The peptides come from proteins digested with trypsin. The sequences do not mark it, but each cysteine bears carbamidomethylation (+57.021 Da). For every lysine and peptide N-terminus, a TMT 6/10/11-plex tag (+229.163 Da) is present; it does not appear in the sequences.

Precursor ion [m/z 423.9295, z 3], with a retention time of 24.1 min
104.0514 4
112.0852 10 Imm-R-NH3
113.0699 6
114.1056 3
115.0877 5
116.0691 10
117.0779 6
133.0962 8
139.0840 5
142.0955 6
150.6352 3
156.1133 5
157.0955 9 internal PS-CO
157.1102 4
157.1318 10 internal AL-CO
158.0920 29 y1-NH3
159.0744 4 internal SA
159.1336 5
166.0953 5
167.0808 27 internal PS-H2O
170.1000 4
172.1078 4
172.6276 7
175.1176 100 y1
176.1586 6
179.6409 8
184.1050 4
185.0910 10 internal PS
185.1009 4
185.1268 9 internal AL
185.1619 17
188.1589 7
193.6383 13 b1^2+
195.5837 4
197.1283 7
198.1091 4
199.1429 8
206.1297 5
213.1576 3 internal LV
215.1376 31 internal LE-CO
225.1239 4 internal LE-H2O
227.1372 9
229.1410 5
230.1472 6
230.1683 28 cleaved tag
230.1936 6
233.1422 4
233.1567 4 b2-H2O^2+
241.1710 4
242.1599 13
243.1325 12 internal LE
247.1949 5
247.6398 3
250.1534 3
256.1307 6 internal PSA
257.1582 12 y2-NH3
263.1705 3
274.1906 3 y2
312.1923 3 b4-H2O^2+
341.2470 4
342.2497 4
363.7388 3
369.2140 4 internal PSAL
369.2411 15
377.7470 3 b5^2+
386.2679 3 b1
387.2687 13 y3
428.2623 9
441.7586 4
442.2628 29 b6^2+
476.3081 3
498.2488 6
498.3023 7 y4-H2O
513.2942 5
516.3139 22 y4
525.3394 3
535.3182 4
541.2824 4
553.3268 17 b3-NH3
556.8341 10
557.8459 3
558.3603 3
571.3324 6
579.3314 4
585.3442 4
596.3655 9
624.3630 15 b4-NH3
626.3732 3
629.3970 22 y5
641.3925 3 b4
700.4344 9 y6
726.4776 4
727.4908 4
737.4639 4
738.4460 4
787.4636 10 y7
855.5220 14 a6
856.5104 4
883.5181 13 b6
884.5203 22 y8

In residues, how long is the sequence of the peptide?
It contains 9 residues.

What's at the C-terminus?
That is arginine (R).

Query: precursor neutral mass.
Neutral mass: 1268.767 Da; formula: (m/z − 1.00728) × 3.

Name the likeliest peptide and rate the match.
RPSALELVR
Match confidence: very high

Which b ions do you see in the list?
b1, b4, b5 and b6.

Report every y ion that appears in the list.
y1, y2, y3, y4, y5, y6, y7 and y8.

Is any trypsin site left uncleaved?
Missed sites: 0.

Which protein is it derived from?
Protein kinase domain-containing protein (HaLaN_31340, A0A6A0AJC9, Haematococcus lacustris), residues 65 to 73.